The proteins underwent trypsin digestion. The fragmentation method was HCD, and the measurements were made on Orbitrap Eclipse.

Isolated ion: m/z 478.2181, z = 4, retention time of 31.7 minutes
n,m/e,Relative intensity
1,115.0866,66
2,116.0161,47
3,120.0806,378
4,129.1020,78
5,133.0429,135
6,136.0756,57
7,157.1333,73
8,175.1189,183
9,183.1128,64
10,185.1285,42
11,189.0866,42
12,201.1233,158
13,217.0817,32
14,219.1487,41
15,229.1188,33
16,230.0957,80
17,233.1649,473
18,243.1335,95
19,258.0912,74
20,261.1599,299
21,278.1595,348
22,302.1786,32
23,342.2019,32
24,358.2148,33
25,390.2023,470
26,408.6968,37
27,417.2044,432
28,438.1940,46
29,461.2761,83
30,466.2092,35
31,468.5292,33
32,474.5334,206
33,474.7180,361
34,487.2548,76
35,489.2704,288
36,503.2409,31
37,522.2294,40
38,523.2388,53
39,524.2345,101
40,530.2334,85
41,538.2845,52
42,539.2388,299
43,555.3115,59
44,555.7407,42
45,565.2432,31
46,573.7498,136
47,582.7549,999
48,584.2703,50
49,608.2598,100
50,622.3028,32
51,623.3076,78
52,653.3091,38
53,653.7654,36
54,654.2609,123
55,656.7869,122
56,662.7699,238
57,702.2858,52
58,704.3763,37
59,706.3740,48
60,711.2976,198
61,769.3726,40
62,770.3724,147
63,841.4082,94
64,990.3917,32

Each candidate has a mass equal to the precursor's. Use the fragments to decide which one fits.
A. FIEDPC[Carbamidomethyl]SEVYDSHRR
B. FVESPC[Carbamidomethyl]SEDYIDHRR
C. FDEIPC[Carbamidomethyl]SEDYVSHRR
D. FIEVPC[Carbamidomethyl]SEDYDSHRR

FIEVPC[Carbamidomethyl]SEDYDSHRR, listed as D. Number of matched b and y ions: 6 for A, 1 for B, 3 for C and 13 for D.

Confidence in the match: high
Peak annotations: y(1) at 175.1189 | y(4) at 555.3115 | y(4)^2 at 278.1595 | y(6)^2 at 417.2044 | y(7)^2 at 474.7180 | y(8)^2 at 539.2388 | y(9)^2 at 582.7549 | y(10)^2 at 662.7699 | y(11)^2 at 711.2976 | y(11)^3 at 474.5334 | b(2) at 261.1599 | b(3) at 390.2023 | b(4) at 489.2704 | y(4)-NH3 at 538.2845 | y(5)-NH3 at 653.3091 | y(7)-NH3^2 at 466.2092 | y(8)-H2O^2 at 530.2334 | y(9)-H2O^2 at 573.7498 | y(10)-H2O^2 at 653.7654 | y(10)-NH3^2 at 654.2609 | y(11)-H2O^2 at 702.2858 | a(2) at 233.1649 | a(4) at 461.2761 | internal SE-CO at 189.0866 | internal EV-CO at 201.1233 | internal SE at 217.0817 | internal EV at 229.1188 | internal PC[Carbamidomethyl]-CO at 230.0957 | internal IE at 243.1335 | internal PC[Carbamidomethyl] at 258.0912 | internal IEV at 342.2019 | immonium F at 120.0806 | immonium C(cam) at 133.0429 | immonium Y at 136.0756